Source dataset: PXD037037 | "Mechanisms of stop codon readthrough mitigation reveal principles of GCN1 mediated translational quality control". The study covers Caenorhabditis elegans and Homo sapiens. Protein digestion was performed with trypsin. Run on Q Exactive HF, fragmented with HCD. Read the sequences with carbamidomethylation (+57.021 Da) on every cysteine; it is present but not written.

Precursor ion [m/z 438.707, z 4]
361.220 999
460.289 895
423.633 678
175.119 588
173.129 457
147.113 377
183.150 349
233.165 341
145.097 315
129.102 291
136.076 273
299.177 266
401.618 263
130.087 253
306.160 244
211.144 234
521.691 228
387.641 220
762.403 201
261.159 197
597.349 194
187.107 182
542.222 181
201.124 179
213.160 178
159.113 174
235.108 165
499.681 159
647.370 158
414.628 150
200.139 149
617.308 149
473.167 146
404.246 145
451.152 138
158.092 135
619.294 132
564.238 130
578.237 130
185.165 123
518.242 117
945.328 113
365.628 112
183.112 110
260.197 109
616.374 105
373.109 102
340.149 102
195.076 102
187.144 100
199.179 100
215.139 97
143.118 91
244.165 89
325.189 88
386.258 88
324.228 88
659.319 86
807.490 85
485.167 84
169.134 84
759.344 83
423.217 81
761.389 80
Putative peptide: TADFSGNDVPLHVSVR plus a calcium ion in place of two protons (+37.947 Da), site not determined [low, 40%]
Annotated peaks: y1 +R (175.119), y3 +SV (361.220), y4 +V (460.289), y5 +H (597.349), y5(2+) (299.177), y7 +PL (807.490), y7(2+) (404.246), y12(2+) (659.319), b9 (945.328), y1-17 (158.092), a2 (145.097)